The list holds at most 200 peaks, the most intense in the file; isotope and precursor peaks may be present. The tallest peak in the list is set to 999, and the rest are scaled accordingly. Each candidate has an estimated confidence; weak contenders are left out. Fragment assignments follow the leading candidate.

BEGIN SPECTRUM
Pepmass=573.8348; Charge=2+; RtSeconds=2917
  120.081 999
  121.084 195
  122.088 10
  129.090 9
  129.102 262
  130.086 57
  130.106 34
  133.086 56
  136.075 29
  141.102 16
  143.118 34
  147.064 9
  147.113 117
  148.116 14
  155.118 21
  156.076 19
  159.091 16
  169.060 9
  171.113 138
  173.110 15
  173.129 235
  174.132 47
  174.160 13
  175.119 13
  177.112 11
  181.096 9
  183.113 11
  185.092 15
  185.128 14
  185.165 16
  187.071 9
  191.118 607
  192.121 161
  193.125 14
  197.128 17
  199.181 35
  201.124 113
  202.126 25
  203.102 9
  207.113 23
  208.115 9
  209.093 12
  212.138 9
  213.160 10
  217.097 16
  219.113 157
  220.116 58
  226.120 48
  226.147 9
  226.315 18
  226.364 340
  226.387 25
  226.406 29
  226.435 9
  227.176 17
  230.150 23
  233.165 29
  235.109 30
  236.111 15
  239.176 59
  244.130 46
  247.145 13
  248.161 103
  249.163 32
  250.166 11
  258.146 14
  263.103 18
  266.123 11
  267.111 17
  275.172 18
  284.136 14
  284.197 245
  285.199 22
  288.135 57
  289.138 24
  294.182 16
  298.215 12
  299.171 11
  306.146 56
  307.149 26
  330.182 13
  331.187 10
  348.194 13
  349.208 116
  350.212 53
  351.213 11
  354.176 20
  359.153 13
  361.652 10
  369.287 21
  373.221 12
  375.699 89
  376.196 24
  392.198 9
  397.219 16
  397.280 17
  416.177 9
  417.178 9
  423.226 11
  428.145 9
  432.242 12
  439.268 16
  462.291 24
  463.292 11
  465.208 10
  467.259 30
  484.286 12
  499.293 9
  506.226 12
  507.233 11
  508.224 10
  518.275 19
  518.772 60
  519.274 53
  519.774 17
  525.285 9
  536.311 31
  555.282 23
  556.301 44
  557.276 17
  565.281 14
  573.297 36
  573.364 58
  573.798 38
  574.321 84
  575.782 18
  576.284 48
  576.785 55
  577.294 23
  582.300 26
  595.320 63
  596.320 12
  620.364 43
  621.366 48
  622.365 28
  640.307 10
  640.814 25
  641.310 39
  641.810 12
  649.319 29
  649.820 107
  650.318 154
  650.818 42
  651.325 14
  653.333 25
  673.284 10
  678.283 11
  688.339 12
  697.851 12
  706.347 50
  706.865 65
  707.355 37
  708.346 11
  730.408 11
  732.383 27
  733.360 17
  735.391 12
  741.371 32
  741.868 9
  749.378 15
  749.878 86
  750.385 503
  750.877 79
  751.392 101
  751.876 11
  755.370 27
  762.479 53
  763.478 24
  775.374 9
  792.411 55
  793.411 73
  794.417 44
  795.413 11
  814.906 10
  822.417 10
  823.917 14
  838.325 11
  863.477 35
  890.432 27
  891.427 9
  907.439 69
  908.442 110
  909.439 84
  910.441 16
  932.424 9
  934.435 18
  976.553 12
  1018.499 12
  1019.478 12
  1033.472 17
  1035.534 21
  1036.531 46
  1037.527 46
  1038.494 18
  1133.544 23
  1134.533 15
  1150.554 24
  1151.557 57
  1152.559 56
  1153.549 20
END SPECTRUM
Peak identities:
m/z 156.08: y1+
m/z 284.14: y2+
m/z 397.22: y3+
m/z 525.29: y5+
m/z 582.30: y6+
m/z 653.33: y7+
m/z 750.39: y8+
m/z 375.70: y8++
m/z 863.48: y9+
m/z 432.24: y9++
m/z 976.55: y10+
m/z 171.11: b2+
m/z 284.20: b3+
m/z 397.28: b4+
m/z 266.12: y2-H2O+
m/z 267.11: y2-NH3+
m/z 565.28: y6-NH3+
m/z 733.36: y8-NH3+
m/z 143.12: a2+
m/z 369.29: a4+
m/z 285.20: b3+ isotope
m/z 751.39: y8+ isotope
Proposed peptides:
- VALLPAGGALQH (prob. 99%)
PTMs: none; Elemental formula: C52H87N15O14; Monoisotopic mass: 1145.6557 Da; Mass error: -0.6 ppm; Matched intensity: 15%; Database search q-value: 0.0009; Observed mass: 1145.655 Da; Termini: one end was not made by the enzyme

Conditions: Taxonomy: Homo sapiens. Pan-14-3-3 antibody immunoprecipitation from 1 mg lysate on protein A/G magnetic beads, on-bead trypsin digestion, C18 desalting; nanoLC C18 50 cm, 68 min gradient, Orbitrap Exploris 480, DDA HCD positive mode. Experimental condition: strain: MCF7; material: cells; extract: pan-14-3-3 immunoprecipitation. Protein cleavage by trypsin. Data were collected with HCD fragmentation on Orbitrap Exploris 480.